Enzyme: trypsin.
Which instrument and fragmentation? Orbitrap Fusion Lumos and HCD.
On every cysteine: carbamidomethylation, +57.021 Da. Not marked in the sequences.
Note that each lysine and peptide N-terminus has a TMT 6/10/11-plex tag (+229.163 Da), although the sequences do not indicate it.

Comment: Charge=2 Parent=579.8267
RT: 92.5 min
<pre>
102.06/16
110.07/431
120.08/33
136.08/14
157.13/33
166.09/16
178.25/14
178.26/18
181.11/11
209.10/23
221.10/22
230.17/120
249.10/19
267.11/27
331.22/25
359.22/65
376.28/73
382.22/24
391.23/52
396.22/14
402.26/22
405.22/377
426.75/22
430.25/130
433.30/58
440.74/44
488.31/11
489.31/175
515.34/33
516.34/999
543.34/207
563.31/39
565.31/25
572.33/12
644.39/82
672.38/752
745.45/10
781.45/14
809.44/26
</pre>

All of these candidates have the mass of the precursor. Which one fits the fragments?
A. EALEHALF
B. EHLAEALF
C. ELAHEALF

Answer: A

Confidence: 99%
Marked peaks: 102.06 is imm(E); 110.07 is imm(H); 120.08 is imm(F); 166.09 is y1; 181.11 is int(HA-28); 209.10 is int(HA); 230.17 is intact tag; 249.10 is int(EH-18); 267.11 is int(EH); 331.22 is a1; 359.22 is b1; 396.22 is b5-18(2+); 402.26 is a2; 405.22 is b5(2+); 430.25 is b2; 440.74 is b6(2+); 515.34 is a3; 543.34 is b3; 644.39 is a4; 672.38 is b4; 781.45 is a5; 809.44 is b5